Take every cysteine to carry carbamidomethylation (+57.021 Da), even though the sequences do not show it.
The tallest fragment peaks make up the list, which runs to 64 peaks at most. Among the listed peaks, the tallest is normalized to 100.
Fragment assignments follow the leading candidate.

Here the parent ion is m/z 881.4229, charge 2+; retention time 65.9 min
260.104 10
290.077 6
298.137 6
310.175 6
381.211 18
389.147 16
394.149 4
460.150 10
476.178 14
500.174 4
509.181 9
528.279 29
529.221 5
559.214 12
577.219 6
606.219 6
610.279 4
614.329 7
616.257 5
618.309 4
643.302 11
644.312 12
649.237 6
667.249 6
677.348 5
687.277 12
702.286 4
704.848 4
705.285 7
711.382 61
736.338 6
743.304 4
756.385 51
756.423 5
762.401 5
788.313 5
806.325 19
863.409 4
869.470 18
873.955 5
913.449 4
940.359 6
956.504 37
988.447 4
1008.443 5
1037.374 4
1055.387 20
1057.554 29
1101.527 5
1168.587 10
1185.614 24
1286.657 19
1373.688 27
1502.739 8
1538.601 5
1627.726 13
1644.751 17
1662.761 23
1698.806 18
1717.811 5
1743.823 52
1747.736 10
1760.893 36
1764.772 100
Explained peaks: 260.104 b2, 290.077 internal-CE, 310.175 y2, 381.211 y3, 389.147 b3, 476.178 b4, 528.279 y4, 559.214 b5-H2O, 577.219 b5, 643.302 y5, 687.277 b6-H2O, 705.285 b6, 756.385 y6, 788.313 b7-H2O, 806.325 b7, 869.470 y7, 956.504 y8, 988.447 b9-H2O, 1057.554 y9, 1101.527 b10-H2O, 1168.587 y10-NH3, 1185.614 y10, 1286.657 y11, 1373.688 y12, 1502.739 y13, 1644.751 y14-H2O, 1662.761 y14
Shortlist: {"VCESTQTSIIDFAYK": "high"}
Modified residues: only the fixed ones
Chemical formula: C77H120N18O27S
Calculated mass: 1760.8291 Da
Bonds covered: 13 of 14
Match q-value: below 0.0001
Protein: NTR domain-containing protein (A0A8C9XU68)
Protein positions: 1212-1226

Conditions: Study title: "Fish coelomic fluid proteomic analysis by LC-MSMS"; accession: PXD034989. Proteolysis: trypsin. Spectra were acquired on timsTOF Pro.